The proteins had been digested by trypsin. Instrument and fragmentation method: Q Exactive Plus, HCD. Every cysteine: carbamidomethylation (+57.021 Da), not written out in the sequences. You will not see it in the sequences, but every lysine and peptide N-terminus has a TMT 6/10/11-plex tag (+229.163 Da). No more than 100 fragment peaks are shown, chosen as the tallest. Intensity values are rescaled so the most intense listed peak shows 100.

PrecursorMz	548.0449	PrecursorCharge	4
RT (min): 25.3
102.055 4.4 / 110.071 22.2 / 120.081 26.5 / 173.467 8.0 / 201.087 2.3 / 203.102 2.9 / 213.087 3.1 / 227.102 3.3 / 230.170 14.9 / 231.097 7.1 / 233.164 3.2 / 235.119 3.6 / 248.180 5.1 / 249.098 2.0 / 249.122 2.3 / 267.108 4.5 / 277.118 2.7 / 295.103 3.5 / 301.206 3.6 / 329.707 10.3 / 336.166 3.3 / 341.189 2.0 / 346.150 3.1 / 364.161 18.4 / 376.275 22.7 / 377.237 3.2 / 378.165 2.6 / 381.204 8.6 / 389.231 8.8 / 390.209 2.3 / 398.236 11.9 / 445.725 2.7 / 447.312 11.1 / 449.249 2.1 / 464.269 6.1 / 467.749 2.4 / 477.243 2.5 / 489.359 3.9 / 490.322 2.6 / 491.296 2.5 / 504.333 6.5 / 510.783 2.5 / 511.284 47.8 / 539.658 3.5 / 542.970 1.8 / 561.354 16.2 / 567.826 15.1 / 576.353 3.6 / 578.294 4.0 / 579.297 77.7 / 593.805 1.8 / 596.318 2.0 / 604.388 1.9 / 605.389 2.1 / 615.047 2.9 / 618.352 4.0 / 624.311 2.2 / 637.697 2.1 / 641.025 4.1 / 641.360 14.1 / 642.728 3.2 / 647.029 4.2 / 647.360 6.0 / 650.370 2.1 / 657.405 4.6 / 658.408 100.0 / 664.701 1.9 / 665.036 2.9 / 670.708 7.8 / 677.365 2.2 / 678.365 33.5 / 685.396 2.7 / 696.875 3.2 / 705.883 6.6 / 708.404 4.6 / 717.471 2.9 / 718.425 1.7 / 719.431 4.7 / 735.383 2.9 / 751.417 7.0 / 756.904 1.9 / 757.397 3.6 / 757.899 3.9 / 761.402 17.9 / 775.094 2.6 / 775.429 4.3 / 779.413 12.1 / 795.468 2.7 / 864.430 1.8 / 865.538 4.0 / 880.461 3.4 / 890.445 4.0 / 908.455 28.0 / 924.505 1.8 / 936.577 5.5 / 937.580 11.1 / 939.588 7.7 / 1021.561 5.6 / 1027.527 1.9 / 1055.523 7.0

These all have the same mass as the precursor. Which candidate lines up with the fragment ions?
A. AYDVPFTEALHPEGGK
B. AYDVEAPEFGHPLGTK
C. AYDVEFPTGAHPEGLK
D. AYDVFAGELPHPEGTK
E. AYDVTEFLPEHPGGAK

E = AYDVTEFLPEHPGGAK.

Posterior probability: 0.99
Fragment assignments:
m/z 102.06: imm E
m/z 110.07: imm H
m/z 120.08: imm F
m/z 203.10: internal TE-CO
m/z 213.09: internal TE-H2O
m/z 227.10: internal PE
m/z 230.17: whole tag
m/z 231.10: internal TE
m/z 235.12: internal HP
m/z 249.10: internal EH-H2O
m/z 249.12: internal EF-CO
m/z 267.11: internal EH
m/z 277.12: internal EF
m/z 301.21: b1
m/z 329.71: y5++
m/z 341.19: y8+++
m/z 346.15: internal PEH-H2O
m/z 364.16: internal PEH
m/z 376.28: y1
m/z 378.17: internal YDV
m/z 398.24: y6++
m/z 447.31: y2
m/z 464.27: b2
m/z 477.24: internal LPEH
m/z 504.33: y3
m/z 511.28: y8++
m/z 561.35: y4
m/z 567.83: y9++
m/z 579.30: b3
m/z 641.36: y10++
m/z 650.37: a4
m/z 658.41: y5
m/z 678.37: b4
m/z 696.88: y11-H2O++
m/z 705.88: y11++
m/z 751.42: a5
m/z 761.40: b5-H2O
m/z 779.41: b5
m/z 795.47: y6
m/z 880.46: a6
m/z 890.45: b6-H2O
m/z 908.46: b6
m/z 924.51: y7
m/z 1021.56: y8
m/z 1027.53: a7
m/z 1055.52: b7